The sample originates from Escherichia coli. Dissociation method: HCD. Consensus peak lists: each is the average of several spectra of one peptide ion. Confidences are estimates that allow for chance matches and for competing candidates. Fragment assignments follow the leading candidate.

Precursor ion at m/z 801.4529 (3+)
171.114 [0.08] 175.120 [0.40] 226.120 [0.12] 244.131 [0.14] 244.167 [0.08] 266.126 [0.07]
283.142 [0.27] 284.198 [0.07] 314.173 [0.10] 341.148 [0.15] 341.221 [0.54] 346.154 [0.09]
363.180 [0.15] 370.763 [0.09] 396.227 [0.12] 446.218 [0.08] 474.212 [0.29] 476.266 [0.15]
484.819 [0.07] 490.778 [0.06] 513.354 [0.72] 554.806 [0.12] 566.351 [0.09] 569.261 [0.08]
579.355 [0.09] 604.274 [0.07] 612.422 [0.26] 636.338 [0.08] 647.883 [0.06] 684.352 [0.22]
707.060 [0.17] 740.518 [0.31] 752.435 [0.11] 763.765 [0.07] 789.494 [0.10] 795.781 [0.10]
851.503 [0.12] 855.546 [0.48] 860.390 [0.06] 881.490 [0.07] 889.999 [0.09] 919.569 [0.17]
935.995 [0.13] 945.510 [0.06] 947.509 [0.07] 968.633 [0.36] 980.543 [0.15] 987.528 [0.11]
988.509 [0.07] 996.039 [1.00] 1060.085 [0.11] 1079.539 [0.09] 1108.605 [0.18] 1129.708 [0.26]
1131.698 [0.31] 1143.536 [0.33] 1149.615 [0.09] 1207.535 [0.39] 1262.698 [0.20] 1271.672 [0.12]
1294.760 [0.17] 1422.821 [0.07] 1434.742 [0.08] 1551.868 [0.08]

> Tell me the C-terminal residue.
Arginine (R).

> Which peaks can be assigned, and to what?
171.114 [b2], 175.120 [y1], 244.131 [internal DK], 284.198 [b3], 341.148 [internal PDQ], 370.763 [y6^2+], 484.819 [y8^2+], 490.778 [b9^2+], 513.354 [y4], 554.806 [b10^2+], 566.351 [y9^2+], 569.261 [internal PDQVE], 612.422 [y5], 636.338 [b11^2+], 647.883 [y10^2+], 707.060 [y17^3+], 740.518 [y6], 752.435 [b7], 763.765 [y19^3+], 795.781 [precursor-17^3+], 851.503 [b8], 855.546 [y7], 881.490 [y14-17^2+], 889.999 [y14^2+], 945.510 [b16^2+], 947.509 [y15^2+], 968.633 [y8], 980.543 [b9], 987.528 [y16-17^2+], 996.039 [y16^2+], 1060.085 [y17^2+], 1108.605 [b10], 1131.698 [y9], 1271.672 [b11], 1294.760 [y10], 1422.821 [y11], 1434.742 [b12], 1551.868 [y12]

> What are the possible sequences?
LGIKPDQVEQYYIDKVPLKR
Assignment confidence: confident, 99%